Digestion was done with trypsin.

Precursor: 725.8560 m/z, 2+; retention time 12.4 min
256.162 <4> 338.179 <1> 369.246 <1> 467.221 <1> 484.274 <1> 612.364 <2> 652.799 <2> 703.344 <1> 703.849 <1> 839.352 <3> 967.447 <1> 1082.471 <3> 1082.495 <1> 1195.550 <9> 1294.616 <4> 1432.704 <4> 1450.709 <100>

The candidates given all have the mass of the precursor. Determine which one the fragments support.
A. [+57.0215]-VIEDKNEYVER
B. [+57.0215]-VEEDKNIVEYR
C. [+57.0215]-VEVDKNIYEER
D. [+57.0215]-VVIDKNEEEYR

Select D ([+57.0215]-VVIDKNEEEYR).

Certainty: good, 85%
Peak labels:
b2 256.162
y2 338.179
b3 369.246
y3 467.221
b4 484.274
b5 612.364
y6 839.352
y7 967.447
y8 1082.471
y9 1195.550
y10 1294.616
p 1450.709